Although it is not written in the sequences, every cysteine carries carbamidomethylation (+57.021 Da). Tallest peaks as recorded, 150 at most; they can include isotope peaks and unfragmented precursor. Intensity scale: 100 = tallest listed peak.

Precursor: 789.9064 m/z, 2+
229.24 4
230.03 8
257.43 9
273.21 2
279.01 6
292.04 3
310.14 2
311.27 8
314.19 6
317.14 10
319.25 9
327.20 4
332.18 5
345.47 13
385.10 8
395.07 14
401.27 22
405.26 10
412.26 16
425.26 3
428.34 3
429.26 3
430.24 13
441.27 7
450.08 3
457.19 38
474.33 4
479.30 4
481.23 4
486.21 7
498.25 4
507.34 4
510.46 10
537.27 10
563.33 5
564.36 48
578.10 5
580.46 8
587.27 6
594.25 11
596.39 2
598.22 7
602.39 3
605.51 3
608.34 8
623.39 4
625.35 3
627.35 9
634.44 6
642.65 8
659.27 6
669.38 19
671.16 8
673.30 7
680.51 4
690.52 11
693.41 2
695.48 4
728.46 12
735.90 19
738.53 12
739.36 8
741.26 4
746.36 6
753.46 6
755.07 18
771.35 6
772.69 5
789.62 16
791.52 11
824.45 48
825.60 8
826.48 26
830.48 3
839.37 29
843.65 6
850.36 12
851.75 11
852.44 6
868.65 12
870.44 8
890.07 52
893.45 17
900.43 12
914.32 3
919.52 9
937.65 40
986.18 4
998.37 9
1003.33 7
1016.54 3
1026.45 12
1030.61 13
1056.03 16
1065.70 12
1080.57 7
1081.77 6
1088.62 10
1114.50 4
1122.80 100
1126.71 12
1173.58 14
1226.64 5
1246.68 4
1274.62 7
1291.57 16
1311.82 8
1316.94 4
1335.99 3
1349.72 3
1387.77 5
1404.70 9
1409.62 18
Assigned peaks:
y3 +ILR	401.27
y4 +Y	564.36
y5 +E	693.41
y6 +M	824.45
y7 +L	937.65
y8 +Q	1065.70
y9 +G	1122.80
y11 +NI	1349.72
b2 +DN	230.03
b4 +NI	457.19
b11	1291.57
b12 +L	1404.70
y7-H2O	919.52
b3-NH3	327.20
b6-NH3	625.35
b9-NH3	998.37
b11-NH3	1274.62
a5	486.21
y6 13C	825.60
Candidate: DNNIGQLMEYILR
Confidence: secure, 99%
PTMs: none
Elemental formula: C68H111N19O22S
Mass error: +7.0 ppm
Bonds covered: 10 of 12
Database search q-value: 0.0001

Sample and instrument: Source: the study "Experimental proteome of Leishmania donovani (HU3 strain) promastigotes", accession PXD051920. This sample is of Leishmania donovani origin. Recorded for this sample: strain: HU3; material: promastigote cells; time: mid-logarithmic growth phase; medium: RPMI with 10% fetal bovine serum and hemin. Proteolysis was carried out with trypsin. The mass spectrometer used for acquisition was LTQ Orbitrap Velos. Fragment tolerance: 0.5 m/z.